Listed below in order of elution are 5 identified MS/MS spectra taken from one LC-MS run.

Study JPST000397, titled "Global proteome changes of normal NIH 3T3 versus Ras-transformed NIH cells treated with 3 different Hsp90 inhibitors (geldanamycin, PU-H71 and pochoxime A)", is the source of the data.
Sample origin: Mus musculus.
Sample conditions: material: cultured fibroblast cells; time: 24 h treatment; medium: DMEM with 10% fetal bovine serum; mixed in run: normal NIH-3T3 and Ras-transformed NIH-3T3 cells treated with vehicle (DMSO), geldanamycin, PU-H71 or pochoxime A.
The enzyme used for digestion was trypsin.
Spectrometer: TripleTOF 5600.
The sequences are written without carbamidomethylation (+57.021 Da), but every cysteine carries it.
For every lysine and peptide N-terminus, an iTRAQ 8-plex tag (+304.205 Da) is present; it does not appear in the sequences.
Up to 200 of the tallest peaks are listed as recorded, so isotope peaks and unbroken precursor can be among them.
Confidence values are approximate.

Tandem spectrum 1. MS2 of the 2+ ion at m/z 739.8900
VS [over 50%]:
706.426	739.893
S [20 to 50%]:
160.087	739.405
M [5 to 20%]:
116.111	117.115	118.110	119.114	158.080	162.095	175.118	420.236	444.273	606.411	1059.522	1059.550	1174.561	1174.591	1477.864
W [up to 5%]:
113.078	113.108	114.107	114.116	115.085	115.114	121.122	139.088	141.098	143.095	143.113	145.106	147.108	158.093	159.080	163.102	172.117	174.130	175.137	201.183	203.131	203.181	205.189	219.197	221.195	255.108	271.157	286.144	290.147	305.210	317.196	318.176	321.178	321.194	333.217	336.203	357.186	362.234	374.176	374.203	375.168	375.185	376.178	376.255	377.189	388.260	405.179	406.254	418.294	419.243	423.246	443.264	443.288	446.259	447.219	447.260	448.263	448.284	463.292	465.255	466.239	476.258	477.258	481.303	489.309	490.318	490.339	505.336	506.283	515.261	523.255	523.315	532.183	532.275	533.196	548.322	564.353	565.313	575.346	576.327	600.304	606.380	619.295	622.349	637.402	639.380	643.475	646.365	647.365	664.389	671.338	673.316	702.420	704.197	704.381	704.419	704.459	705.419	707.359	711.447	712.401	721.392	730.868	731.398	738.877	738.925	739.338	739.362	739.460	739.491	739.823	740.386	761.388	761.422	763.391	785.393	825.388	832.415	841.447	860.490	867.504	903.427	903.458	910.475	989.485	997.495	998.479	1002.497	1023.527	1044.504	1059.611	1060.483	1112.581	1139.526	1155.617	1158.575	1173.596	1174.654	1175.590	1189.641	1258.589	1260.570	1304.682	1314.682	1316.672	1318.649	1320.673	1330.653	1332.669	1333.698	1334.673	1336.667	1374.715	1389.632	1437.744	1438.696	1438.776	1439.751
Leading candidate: DGVANVSIEDR, probability 0.90
Bond coverage: 9 of 10 | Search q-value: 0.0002 | Neutral mass: 1477.765 Da | Order not fixed by the main ion series: I8-E9
Assignments: 175.118 (y1 +R), 290.147 (y2 +D), 532.275 (y4 +IE), 619.295 (y5 +S), 832.415 (y7 +NV), 903.458 (y8 +A), 1059.550 (y10 +GV), 420.236 (b1 +D), 477.258 (b2 +G), 576.327 (b3 +V), 647.365 (b4 +A), 761.422 (b5 +N), 860.490 (b6 +V), 1189.641 (b9 +SIE), 1304.682 (b10 +D), 158.093 (y1-NH3), 739.893 (prec²⁺), 113.108 (reporter ion), 114.107 (reporter ion), 114.116 (reporter ion), 115.114 (reporter ion), 116.111 (reporter ion), 117.115 (reporter ion), 118.110 (reporter ion), 119.114 (reporter ion), 121.122 (reporter ion)

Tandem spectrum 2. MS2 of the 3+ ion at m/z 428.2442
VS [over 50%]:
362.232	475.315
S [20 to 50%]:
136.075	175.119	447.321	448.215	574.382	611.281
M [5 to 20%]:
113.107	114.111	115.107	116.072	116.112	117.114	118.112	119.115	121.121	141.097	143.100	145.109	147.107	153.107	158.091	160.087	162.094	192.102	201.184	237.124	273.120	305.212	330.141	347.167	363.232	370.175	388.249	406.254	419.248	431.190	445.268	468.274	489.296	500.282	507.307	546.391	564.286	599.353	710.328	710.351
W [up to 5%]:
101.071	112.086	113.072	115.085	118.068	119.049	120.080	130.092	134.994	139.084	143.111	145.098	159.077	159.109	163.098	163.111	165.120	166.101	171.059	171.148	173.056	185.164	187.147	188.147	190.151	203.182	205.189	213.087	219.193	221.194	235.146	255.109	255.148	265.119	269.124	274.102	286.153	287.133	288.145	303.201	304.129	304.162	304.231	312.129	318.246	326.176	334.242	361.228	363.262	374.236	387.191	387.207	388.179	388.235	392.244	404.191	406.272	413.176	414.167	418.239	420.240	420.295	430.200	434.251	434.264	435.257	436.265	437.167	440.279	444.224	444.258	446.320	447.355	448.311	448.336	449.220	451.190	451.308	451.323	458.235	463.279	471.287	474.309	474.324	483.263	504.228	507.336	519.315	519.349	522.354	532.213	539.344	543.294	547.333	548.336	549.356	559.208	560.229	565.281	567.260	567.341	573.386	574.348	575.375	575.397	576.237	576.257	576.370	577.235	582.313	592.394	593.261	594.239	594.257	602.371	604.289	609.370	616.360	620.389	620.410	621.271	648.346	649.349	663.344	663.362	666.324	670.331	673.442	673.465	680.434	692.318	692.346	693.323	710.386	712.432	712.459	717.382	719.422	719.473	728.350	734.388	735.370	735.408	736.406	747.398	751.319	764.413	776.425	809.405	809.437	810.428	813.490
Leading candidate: TTLVIM(ox)ER, probability 0.90
Bond coverage: 7 of 7 | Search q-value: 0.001 | Neutral mass: 1281.711 Da | Order not fixed by the main ion series: none
Assignments: 175.119 (y1 +R), 304.162 (y2 +E), 451.190 (y3 +M(ox)), 564.286 (y4 +I), 663.344 (y5 +V), 776.425 (y6 +L), 406.254 (b1 +T), 507.307 (b2 +T), 620.389 (b3 +L), 158.091 (y1-NH3), 286.153 (y2-H2O), 287.133 (y2-NH3), 500.282 (y4-CH4SO), 599.353 (y5-CH4SO), 712.432 (y6-CH4SO), 489.296 (b2-H2O), 602.371 (b3-H2O), 592.394 (a3), 112.086 (R-NH3 immonium), 305.212 (cleaved tag), 113.107 (reporter ion), 114.111 (reporter ion), 115.107 (reporter ion), 116.112 (reporter ion), 117.114 (reporter ion), 118.112 (reporter ion), 119.115 (reporter ion), 121.121 (reporter ion)

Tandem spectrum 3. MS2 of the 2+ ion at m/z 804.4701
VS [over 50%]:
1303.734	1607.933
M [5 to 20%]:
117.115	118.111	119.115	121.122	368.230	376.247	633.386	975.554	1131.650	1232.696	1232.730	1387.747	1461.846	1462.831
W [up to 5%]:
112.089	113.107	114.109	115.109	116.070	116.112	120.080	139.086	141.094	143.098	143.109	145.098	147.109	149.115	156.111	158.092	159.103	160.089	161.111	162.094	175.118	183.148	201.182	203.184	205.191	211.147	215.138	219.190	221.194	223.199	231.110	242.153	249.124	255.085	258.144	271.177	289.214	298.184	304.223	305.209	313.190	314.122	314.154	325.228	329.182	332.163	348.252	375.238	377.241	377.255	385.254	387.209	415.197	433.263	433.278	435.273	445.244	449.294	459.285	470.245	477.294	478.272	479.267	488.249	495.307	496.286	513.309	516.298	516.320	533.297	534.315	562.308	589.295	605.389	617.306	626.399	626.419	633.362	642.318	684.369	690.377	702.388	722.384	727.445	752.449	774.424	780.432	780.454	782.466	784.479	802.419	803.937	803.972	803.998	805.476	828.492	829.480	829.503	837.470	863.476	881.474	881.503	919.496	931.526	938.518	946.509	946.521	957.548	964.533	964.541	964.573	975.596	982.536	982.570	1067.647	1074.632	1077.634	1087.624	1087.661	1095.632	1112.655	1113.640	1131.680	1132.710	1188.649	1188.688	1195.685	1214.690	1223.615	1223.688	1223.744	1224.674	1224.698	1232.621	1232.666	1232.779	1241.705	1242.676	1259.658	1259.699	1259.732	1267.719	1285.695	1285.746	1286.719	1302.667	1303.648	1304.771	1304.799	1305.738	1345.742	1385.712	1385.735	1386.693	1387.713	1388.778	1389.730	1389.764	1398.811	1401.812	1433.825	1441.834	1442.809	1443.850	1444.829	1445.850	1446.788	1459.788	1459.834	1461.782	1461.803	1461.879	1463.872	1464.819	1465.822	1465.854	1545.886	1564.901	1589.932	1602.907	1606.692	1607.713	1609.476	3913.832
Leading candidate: ATGVFTTLQPLR, probability 0.99
Bond coverage: 10 of 11 | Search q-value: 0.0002 | Neutral mass: 1606.926 Da | Order not fixed by the main ion series: P10-L11
Assignments: 175.118 (y1 +R), 385.254 (y3 +PL), 513.309 (y4 +Q), 626.399 (y5 +L), 727.445 (y6 +T), 828.492 (y7 +T), 975.554 (y8 +F), 1074.632 (y9 +V), 1131.650 (y10 +G), 1232.696 (y11 +T), 376.247 (b1 +A), 477.294 (b2 +T), 534.315 (b3 +G), 633.386 (b4 +V), 780.454 (b5 +F), 881.503 (b6 +T), 1095.632 (b8 +TL), 1223.688 (b9 +Q), 1433.825 (b11 +PL), 158.092 (y1-NH3), 271.177 (y2-NH3), 368.230 (y3-NH3), 496.286 (y4-NH3), 957.548 (y8-H2O), 1113.640 (y10-H2O), 1214.690 (y11-H2O), 459.285 (b2-H2O), 964.533 (b7-H2O), 348.252 (a1), 605.389 (a4), 1607.933 (prec), 215.138 (int. TL), 231.110 (int. FT-H2O), 249.124 (int. FT), 258.144 (int. TGV), 305.209 (cleaved tag), 113.107 (reporter ion), 114.109 (reporter ion), 115.109 (reporter ion), 116.112 (reporter ion), 117.115 (reporter ion), 118.111 (reporter ion), 119.115 (reporter ion), 121.122 (reporter ion), 829.503 (y7+i), 1224.698 (b9+i)

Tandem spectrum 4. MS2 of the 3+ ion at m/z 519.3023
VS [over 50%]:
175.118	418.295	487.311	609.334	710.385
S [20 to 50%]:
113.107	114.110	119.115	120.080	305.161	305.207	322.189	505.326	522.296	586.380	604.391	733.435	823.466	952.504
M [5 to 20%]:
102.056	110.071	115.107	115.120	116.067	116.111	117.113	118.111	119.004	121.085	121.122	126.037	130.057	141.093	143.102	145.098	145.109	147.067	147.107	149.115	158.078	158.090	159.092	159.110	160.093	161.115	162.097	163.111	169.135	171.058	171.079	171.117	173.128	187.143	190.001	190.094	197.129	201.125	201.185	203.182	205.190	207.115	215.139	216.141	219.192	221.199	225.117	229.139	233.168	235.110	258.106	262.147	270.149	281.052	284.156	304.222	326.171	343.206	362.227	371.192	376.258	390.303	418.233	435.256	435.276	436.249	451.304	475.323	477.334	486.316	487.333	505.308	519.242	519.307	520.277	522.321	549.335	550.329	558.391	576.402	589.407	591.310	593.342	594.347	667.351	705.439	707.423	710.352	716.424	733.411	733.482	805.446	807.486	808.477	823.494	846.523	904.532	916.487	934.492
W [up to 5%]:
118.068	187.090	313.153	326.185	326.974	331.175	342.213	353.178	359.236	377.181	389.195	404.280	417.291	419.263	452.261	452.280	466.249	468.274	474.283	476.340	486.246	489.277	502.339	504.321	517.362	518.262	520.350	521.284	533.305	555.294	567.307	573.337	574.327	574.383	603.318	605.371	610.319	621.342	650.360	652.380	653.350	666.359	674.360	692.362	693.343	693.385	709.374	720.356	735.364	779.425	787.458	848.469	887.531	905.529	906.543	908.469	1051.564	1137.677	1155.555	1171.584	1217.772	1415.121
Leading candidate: LSVELTSSLFR, probability 0.99
Bond coverage: 10 of 10 | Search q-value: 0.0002 | Neutral mass: 1554.885 Da | Order not fixed by the main ion series: none
Assignments: 175.118 (y1 +R), 322.189 (y2 +F), 435.276 (y3 +L), 522.296 (y4 +S), 609.334 (y5 +S), 710.385 (y6 +T), 823.466 (y7 +L), 952.504 (y8 +E), 1051.564 (y9 +V), 418.295 (b1 +L), 505.326 (b2 +S), 604.391 (b3 +V), 733.435 (b4 +E), 846.523 (b5 +L), 158.090 (y1-NH3), 305.161 (y2-NH3), 692.362 (y6-H2O), 693.343 (y6-NH3), 805.446 (y7-H2O), 934.492 (y8-H2O), 487.311 (b2-H2O), 586.380 (b3-H2O), 390.303 (a1), 477.334 (a2), 576.402 (a3), 705.439 (a4), 519.307 (prec³⁺), 187.143 (int. LT-CO), 197.129 (int. LT-H2O), 215.139 (int. LT), 102.056 (E immonium), 113.107 (reporter ion), 114.110 (reporter ion), 115.107 (reporter ion), 115.120 (reporter ion), 116.111 (reporter ion), 117.113 (reporter ion), 118.111 (reporter ion), 119.115 (reporter ion), 121.122 (reporter ion)

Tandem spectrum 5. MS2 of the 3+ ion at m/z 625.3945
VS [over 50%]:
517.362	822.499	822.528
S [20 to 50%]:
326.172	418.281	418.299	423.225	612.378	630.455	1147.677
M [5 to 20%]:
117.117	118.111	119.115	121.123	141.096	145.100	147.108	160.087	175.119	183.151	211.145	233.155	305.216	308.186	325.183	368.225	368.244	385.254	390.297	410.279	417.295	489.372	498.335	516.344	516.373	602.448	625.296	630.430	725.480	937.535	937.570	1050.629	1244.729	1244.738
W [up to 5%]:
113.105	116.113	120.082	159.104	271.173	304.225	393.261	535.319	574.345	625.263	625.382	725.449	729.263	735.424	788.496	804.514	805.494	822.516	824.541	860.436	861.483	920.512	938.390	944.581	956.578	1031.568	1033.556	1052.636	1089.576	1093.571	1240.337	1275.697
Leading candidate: LVLPPLDPLNLPLR, probability 0.99
Bond coverage: 12 of 13 | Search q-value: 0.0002 | Neutral mass: 1873.162 Da | Order not fixed by the main ion series: P12-L13
Assignments: 175.119 (y1 +R), 385.254 (y3 +PL), 498.335 (y4 +L), 612.378 (y5 +N), 725.480 (y6 +L), 822.516 (y7 +P), 937.535 (y8 +D), 1050.629 (y9 +L), 1147.677 (y10 +P), 574.345 (y10²⁺), 1244.738 (y11 +P), 418.299 (b1 +L), 517.362 (b2 +V), 630.455 (b3 +L), 824.541 (b5 +PP), 271.173 (y2-NH3), 368.225 (y3-NH3), 805.494 (y7-NH3), 920.512 (y8-NH3), 390.297 (a1), 489.372 (a2), 602.448 (a3), 211.145 (int. LP), 326.172 (int. PLD), 423.225 (int. PPLD), 535.319 (int. PLNLP), 113.105 (reporter ion), 116.113 (reporter ion), 117.117 (reporter ion), 118.111 (reporter ion), 119.115 (reporter ion)